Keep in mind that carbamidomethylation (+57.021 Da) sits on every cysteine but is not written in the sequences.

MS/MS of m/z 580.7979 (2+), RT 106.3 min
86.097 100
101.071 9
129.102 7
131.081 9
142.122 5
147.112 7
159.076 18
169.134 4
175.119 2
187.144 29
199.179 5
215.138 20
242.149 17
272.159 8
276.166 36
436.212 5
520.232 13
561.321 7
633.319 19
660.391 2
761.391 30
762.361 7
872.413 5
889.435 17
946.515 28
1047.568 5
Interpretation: SALQQIEDTR
P(correct): 99%
Modified residues: none; Formula: C47H81N15O19; Theoretical neutral mass: 1159.5833 Da; Matched intensity: 62%; Cleavages seen: 6 of 9; From protein: Flagellar protein FliT (fliT, Q88ES9); Protein's organism: Pseudomonas putida; Measured neutral mass: 1159.581 Da; Stretches of unproven order: S1-A2, E7-D8
Peak annotations: 175.12: y1, 276.17: y2, 520.23: y4, 633.32: y5, 889.44: y7, 159.08: b2, 272.16: b3, 872.41: y7-NH3, 436.21: y7-H2O++, 131.08: a2, 242.15: internal LQ, 86.10: imm. L/I, 101.07: imm. Q
Another precursor seems to contribute: LTGQTVIDSVK, 2+, precursor 580.83. Ions: 147.11: y1, 215.14: b2, 561.32: y5, 660.39: y6, 946.52: y9, 1047.57: y10

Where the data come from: The sample originates from Pseudomonas putida KT2440. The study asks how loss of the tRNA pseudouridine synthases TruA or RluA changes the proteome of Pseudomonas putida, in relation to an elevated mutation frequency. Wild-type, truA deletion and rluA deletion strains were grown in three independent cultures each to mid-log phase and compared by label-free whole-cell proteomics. Conditions of this sample: strain: PaW85 (KT2440 isogenic); material: whole cells; genotype: truA deletion; medium: M9 glucose + casamino acids; time: mid-log phase. Digestion was done with trypsin. Instrument for these spectra: LTQ Orbitrap XL.